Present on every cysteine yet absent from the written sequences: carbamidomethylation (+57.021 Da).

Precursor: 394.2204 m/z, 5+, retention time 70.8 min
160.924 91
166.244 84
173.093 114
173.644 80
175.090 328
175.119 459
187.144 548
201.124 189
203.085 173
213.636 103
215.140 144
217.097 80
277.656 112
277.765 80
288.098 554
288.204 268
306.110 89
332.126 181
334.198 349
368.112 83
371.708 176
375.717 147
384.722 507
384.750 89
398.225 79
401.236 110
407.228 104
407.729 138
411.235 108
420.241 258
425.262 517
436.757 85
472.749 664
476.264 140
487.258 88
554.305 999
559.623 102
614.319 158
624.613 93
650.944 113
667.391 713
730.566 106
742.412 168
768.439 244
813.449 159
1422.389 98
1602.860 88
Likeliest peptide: MAKGAKEIDIAATLEHLR
Reliability: 0.99
Elemental formula: C85H147N25O26S | Monoisotopic mass: 1966.0670 Da | Explained intensity: 64% | Bond coverage: 9 of 17 | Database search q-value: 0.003 | From protein: Receptor-type tyrosine-protein phosphatase N2 (PTPRN2, Q92932) | Residues whose order the peaks leave open: M1-A2, K3-D9, I10-A11
Matched peaks: 175.119 y(1) +R; 288.204 y(2) +L; 425.262 y(3) +H; 554.305 y(4) +E; 277.656 y(4)++; 667.391 y(5) +L; 334.198 y(5)++; 768.439 y(6) +T; 384.722 y(6)++; 420.241 y(7)++ +A; 203.085 b(2) +MA; 472.749 b(9)++; 375.717 y(6)-H2O++; 411.235 y(7)-H2O++; 175.090 a(2); 173.093 AT internal; 187.144 TL-CO internal; 215.140 TL internal

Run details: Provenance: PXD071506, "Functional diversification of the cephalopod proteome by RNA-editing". The study's record names Homo sapiens and Doryteuthis pealeii. Peptides were generated by digestion with trypsin. MS2 spectra: HCD, acquired on Orbitrap Exploris 480.